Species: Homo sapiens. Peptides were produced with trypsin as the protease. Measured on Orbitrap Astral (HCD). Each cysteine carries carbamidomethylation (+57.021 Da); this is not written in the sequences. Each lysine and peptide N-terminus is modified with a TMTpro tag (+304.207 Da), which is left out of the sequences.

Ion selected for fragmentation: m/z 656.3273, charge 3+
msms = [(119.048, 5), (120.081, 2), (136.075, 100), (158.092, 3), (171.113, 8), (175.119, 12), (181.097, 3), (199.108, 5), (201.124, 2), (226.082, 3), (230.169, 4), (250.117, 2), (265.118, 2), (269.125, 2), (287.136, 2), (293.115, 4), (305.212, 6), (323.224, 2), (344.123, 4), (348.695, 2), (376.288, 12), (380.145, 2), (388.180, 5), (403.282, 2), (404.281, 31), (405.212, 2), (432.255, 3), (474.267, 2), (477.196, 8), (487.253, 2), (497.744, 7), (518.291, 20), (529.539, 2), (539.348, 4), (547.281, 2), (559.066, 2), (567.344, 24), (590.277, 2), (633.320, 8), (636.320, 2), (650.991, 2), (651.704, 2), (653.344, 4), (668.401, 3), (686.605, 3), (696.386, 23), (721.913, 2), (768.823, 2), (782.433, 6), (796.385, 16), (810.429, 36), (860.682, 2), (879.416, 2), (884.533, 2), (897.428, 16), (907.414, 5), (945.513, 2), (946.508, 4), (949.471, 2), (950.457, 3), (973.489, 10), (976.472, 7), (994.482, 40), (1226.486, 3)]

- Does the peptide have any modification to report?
  No, there is none to report.

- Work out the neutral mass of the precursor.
  First m/z − 1.00728, then × 3: 1965.960 Da.

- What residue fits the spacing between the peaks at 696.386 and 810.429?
  A gap of 114.043 fits asparagine (N), residue mass 114.043.

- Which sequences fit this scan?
  VYENYPTYDLTER - very high, 99%

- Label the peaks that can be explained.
  136.08 → imm Y
158.09 → y(1)-NH3
171.11 → internal PT-CO
175.12 → y(1)
181.10 → internal PT-H2O
199.11 → internal PT
265.12 → internal TY
287.14 → y(2)-NH3
293.12 → internal YE
305.21 → tag ion
376.29 → a(1)
380.15 → internal TYD
388.18 → y(3)-NH3
404.28 → b(1)
405.21 → y(3)
477.20 → internal PTYD
497.74 → y(8) 2+
518.29 → y(4)
539.35 → a(2)
567.34 → b(2)
590.28 → internal PTYDL
633.32 → y(5)
696.39 → b(3)
782.43 → a(4)
796.39 → y(6)
810.43 → b(4)
879.42 → y(7)-H2O
897.43 → y(7)
973.49 → b(5)
976.47 → y(8)-H2O
994.48 → y(8)

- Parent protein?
  Protein DEK (DEK, P35659), residues 350 to 362.

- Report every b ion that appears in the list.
  b1, b2, b3, b4 and b5.